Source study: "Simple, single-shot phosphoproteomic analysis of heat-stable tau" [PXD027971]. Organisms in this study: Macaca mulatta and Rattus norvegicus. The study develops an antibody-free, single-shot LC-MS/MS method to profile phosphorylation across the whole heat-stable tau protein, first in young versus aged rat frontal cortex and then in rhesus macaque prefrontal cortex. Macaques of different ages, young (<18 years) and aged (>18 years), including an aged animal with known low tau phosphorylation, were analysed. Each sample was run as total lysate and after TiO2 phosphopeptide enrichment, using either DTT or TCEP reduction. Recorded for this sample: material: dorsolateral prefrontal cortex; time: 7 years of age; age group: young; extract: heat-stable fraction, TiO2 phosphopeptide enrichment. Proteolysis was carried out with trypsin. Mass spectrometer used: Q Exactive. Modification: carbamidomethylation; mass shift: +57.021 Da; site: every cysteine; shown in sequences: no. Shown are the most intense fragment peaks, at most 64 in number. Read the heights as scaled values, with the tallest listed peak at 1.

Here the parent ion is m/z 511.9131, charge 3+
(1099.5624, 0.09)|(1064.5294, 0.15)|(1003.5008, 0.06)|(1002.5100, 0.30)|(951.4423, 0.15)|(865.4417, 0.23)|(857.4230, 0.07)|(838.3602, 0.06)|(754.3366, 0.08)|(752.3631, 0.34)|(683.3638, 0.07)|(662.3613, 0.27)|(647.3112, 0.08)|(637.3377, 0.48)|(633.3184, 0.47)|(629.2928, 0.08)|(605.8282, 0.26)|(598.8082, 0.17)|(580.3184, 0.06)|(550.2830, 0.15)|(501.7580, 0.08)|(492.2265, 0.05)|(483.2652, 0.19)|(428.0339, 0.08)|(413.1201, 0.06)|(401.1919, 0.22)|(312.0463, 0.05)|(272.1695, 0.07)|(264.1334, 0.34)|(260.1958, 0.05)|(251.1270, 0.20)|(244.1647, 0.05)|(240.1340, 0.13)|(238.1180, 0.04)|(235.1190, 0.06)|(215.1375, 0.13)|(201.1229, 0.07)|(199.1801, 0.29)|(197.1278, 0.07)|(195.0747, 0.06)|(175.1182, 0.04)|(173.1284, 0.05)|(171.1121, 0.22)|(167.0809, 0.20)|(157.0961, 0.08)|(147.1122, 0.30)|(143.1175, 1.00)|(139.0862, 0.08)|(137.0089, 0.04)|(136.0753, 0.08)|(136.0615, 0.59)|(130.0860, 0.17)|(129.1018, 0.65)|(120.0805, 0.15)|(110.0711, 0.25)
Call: AVS(ph)PPHLDGPPNPR, 99%
Cleavages seen: 11 of 13
Measured neutral mass: 1532.717 Da
Annotated peaks:
  175.12 y1
  272.17 y2
  483.27 y4
  580.32 y5
  637.34 y6
  752.36 y7
  865.44 y8
  1002.51 y9
  501.76 y9^2
  1099.56 y10
  550.28 y10^2
  598.81 y11^2
  171.11 b2
  633.32 y12-H3PO4^2
  240.13 b3-H3PO4
  143.12 a2
  235.12 int. PH
  110.07 imm. H